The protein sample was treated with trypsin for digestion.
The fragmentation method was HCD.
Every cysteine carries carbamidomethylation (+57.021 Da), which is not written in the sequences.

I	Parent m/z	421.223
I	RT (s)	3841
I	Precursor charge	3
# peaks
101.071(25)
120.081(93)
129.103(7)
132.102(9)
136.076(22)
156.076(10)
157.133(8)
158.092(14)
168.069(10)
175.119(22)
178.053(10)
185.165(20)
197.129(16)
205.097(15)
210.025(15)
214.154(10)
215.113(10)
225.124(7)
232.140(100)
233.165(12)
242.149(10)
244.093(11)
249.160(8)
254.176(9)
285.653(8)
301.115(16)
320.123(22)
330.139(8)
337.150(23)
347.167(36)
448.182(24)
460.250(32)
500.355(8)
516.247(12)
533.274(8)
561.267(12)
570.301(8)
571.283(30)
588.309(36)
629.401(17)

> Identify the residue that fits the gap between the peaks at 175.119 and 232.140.
That is a gap of 57.021, so it matches glycine (G) (residue mass 57.021).

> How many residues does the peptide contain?
Length: 11 residues.

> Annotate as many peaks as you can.
175.119: y1 +R, 232.140: y2 +G, 347.167: y3 +D, 460.250: y4 +I, 588.309: y5 +Q, 205.097: b2 +FG, 320.123: b3 +D, 448.182: b4 +Q, 561.267: b5 +L, 158.092: y1-NH3, 215.113: y2-NH3, 330.139: y3-NH3, 570.301: y5-H2O, 571.283: y5-NH3, 285.653: y5-H2O^2+, 533.274: a5, 214.154: QL-CO internal, 242.149: QL internal, 244.093: DQ internal, 301.115: GDQ internal, 101.071: Q immonium, 120.081: F immonium

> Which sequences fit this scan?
{"FGDQLLQIDGR": "99%"}

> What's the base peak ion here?
The identity of the m/z 232.140 peak is y2: the last 2 residues (GR), charge 1+.